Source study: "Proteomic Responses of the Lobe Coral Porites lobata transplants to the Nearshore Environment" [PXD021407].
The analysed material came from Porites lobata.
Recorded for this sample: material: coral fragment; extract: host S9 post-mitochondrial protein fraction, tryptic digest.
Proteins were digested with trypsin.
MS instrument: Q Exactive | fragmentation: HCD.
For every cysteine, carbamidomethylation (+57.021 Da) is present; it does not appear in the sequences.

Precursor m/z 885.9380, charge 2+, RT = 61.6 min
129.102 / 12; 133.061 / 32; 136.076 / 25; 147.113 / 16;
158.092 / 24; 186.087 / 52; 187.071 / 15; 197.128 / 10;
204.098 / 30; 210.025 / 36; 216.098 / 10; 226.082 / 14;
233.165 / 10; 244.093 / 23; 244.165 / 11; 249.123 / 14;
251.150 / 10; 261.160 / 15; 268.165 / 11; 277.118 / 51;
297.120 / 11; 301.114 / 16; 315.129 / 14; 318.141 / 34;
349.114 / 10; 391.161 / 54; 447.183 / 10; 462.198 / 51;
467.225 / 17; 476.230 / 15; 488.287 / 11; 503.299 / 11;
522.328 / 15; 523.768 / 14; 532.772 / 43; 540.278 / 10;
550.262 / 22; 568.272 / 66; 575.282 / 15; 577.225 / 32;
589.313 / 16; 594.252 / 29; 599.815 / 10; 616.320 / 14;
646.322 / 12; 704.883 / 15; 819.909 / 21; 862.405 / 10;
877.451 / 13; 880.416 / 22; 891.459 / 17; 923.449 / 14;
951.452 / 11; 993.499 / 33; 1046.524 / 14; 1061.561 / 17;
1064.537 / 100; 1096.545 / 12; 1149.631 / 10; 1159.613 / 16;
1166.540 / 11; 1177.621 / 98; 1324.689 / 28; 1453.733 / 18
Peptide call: ISEHTPSQLAIFENAN, probability 99%
Mods: none
Chemical formula: C77H119N21O27
Theoretical neutral mass: 1769.8584 Da
Share of listed intensity explained: 75%
Backbone bonds with an ion: 10 of 15
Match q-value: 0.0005
Source protein: Fructose-bisphosphate aldolase (PLOB_00017641, A0ABN8NH48)
Protein positions: 151-166
Protein's organism: Porites lobata
Peptide ends: one end was not made by the enzyme
Residues whose order the peaks leave open: I1-H4, P6-Q8
Fragment assignments:
129.102 / 12 = unassigned; 133.061 / 32 = y1; 136.076 / 25 = unassigned; 147.113 / 16 = unassigned;
158.092 / 24 = unassigned; 186.087 / 52 = y2-H2O; 187.071 / 15 = y2-NH3; 197.128 / 10 = unassigned;
204.098 / 30 = y2; 210.025 / 36 = unassigned; 216.098 / 10 = internal SQ; 226.082 / 14 = internal EN-H2O;
233.165 / 10 = internal IF-CO; 244.093 / 23 = internal EN; 244.165 / 11 = unassigned; 249.123 / 14 = internal FE-CO;
251.150 / 10 = unassigned; 261.160 / 15 = internal IF; 268.165 / 11 = unassigned; 277.118 / 51 = internal FE;
297.120 / 11 = internal ENA-H2O; 301.114 / 16 = y3-NH3; 315.129 / 14 = internal ENA; 318.141 / 34 = y3;
349.114 / 10 = unassigned; 391.161 / 54 = internal FEN; 447.183 / 10 = y4; 462.198 / 51 = internal FENA;
467.225 / 17 = b4; 476.230 / 15 = unassigned; 488.287 / 11 = unassigned; 503.299 / 11 = unassigned;
522.328 / 15 = unassigned; 523.768 / 14 = b10-H2O++; 532.772 / 43 = b10++; 540.278 / 10 = a5;
550.262 / 22 = b5-H2O; 568.272 / 66 = b5; 575.282 / 15 = unassigned; 577.225 / 32 = y5-NH3;
589.313 / 16 = b11++; 594.252 / 29 = y5; 599.815 / 10 = unassigned; 616.320 / 14 = unassigned;
646.322 / 12 = unassigned; 704.883 / 15 = unassigned; 819.909 / 21 = b15++; 862.405 / 10 = b8-H2O;
877.451 / 13 = unassigned; 880.416 / 22 = b8; 891.459 / 17 = y8; 923.449 / 14 = unassigned;
951.452 / 11 = unassigned; 993.499 / 33 = b9; 1046.524 / 14 = b10-H2O; 1061.561 / 17 = unassigned;
1064.537 / 100 = b10; 1096.545 / 12 = unassigned; 1149.631 / 10 = a11; 1159.613 / 16 = b11-H2O;
1166.540 / 11 = unassigned; 1177.621 / 98 = b11; 1324.689 / 28 = b12; 1453.733 / 18 = b13